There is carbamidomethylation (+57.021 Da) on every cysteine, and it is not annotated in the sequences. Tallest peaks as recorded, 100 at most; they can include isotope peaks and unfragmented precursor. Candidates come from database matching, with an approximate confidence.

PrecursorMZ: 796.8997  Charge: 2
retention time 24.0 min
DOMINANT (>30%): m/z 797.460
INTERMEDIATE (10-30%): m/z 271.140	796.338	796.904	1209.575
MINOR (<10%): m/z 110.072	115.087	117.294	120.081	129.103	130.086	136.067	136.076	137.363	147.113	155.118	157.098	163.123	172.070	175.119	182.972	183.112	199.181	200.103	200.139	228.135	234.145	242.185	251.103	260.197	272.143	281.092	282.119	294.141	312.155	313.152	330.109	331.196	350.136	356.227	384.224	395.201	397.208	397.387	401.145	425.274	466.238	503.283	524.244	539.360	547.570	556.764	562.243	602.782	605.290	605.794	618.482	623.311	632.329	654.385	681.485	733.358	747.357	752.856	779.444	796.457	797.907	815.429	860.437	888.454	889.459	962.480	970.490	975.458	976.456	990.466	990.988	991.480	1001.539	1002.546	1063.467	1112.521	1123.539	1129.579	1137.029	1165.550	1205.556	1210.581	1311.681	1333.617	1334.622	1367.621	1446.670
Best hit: VGNLPHDIDENELK (prob. 0.99)
PTMs: none; Chemical formula: C68H109N19O25; Matched intensity: 37%; Taxon: Homo sapiens; Order taken from the database: V1-G2
Peaks accounted for: [(796.904, "p²⁺"), (1209.575, "y10"), (271.140, "b3"), (605.290, "y10²⁺"), (1210.581, "y10 M+1"), (975.458, "y8"), (356.227, "a4"), (1112.521, "y9"), (129.103, "a2"), (147.113, "y1"), (260.197, "y2"), (605.794, "y10²⁺ M+1"), (556.764, "y9²⁺"), (384.224, "b4"), (747.357, "y6"), (860.437, "y7"), (602.782, "b11²⁺"), (130.086, "y1-NH3"), (976.456, "y8 M+1"), (503.283, "y4"), (733.358, "b7"), (157.098, "b2"), (200.139, "int(NL-CO)"), (632.329, "y5"), (110.072, "H immonium"), (272.143, "b3 M+1"), (172.070, "int(GN)"), (242.185, "y2-H2O"), (228.135, "int(NL)")]

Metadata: Sample: Homo sapiens. Experimental condition: run type: fraction series; strain: MHCC97H; material: cells; health: hepatocellular carcinoma; method: Q Exactive, data-dependent LC-MS/MS; fraction: fraction 20. Fragment ions were generated by HCD.